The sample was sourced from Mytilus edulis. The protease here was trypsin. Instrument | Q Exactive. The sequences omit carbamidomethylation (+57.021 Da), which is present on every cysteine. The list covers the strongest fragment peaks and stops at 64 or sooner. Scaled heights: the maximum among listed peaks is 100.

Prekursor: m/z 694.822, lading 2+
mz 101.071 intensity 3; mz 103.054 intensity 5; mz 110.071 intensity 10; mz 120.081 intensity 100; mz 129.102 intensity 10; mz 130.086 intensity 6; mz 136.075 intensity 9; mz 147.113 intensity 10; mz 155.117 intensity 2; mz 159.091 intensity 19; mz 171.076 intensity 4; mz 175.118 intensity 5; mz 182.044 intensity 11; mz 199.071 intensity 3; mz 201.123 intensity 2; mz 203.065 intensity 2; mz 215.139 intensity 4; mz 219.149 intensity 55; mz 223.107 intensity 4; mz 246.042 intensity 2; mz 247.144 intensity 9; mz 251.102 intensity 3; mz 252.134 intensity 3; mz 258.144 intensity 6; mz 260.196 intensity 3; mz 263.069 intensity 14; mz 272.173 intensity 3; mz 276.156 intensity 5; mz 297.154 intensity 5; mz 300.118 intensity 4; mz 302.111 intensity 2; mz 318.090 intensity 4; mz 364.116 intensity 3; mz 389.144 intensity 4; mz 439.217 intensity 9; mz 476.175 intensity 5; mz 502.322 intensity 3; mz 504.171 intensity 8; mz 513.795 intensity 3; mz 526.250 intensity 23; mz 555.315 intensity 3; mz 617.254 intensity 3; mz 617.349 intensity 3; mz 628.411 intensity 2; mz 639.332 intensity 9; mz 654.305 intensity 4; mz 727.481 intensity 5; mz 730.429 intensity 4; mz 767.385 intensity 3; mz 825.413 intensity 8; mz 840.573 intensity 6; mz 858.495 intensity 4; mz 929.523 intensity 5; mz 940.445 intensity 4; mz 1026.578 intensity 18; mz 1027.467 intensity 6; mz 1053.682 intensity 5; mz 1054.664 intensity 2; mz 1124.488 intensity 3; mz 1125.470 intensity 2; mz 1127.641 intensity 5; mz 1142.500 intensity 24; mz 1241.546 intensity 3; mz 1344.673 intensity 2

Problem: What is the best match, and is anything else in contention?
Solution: FVDSDWISYEK - 99%

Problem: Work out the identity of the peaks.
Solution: Imm-F = 120.081, y1-18 = 129.102, y1-17 = 130.086, Imm-Y = 136.075, y1 = 147.113, Imm-W = 159.091, internal IS = 201.123, internal DS = 203.065, a2 = 219.149, internal SY-28 = 223.107, b2 = 247.144, internal SY = 251.102, y2-18 = 258.144, y2 = 276.156, internal DW = 302.111, internal DSD = 318.090, internal SDW = 389.144, y3 = 439.217, internal DSDW = 504.171, y4 = 526.250, y5 = 639.332, y6 = 825.413, y7 = 940.445, y8 = 1027.467, y9-18 = 1124.488, y9-17 = 1125.470, y9 = 1142.500
Likely co-fragmented peptide: DM[Oxidation]TPAQIDEILK, 2+, precursor 695.35. Ions: y2 = 260.196, b2 = 263.069, b3 = 364.116, y4 = 502.322, y5 = 617.349, y6 = 730.429, y7 = 858.495, y8 = 929.523, y9 = 1026.578